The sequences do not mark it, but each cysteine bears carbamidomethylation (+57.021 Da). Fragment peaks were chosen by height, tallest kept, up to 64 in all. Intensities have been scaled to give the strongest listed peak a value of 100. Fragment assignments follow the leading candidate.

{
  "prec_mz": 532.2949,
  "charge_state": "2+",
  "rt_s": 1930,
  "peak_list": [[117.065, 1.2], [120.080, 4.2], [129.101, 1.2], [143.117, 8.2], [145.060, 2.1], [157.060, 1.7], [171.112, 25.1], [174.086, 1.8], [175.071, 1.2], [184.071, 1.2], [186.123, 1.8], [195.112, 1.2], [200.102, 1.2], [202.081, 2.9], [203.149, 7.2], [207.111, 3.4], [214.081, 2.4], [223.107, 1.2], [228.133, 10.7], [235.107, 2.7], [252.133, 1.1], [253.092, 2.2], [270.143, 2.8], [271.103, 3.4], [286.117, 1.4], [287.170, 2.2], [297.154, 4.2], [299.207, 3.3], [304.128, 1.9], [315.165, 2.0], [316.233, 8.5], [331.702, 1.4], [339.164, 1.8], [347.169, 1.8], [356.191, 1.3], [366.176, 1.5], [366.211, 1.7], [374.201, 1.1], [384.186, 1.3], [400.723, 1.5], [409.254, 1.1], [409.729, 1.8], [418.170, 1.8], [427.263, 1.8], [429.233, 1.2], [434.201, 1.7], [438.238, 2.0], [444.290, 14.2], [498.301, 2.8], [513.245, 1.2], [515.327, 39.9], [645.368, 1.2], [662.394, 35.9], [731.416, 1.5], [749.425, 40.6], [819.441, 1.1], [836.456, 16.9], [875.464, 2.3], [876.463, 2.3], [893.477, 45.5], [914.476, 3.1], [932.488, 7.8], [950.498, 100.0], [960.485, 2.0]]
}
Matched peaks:
y1 203.15
y2 316.23
y3 444.29
y4 515.33
y5 662.39
y5++ 331.70
y6 749.43
y7 836.46
y8 893.48
y9 950.50
b2 171.11
b3 228.13
b4 315.17
y1-NH3 186.12
y2-NH3 299.21
y3-NH3 427.26
y4-NH3 498.30
y5-NH3 645.37
y6-H2O 731.42
y6-H2O++ 366.21
y7-H2O++ 409.73
y8-H2O 875.46
y8-H2O++ 438.24
y9-H2O 932.49
b4-H2O 297.15
b5-H2O 384.19
a2 143.12
a4 287.17
internal-GS-CO 117.07
internal-GS 145.06
internal-SS-H2O 157.06
internal-SS 175.07
internal-GGS-H2O 184.07
internal-AQ 200.10
internal-GGS 202.08
internal-SF-CO 207.11
internal-SF 235.11
internal-FAQ 347.17
internal-SFAQ 434.20
F immonium 120.08
y8-H2O M+1 876.46
Ranking: {"LGGSSFAQIR[+28.0313]": "90%"}
Mods: dimethylation on R10
Formula: C47H78N14O14
Theoretical neutral mass: 1062.5822 Da
Backbone bonds with an ion: 9 of 9
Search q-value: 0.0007
Source protein: Phosphoribosylformylglycinamidine synthase (purL, A5FAQ1)
Measured neutral mass: 1062.575 Da
Stretches of unproven order: none

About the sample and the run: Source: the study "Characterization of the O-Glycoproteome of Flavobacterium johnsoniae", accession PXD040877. The material is from Flavobacterium johnsoniae UW101. Conditions of this sample: strain: UW101; material: soluble fraction; extract: SDS-PAGE gel bands, trypsin digest. Digest: trypsin. Source instrument: Orbitrap Fusion Lumos.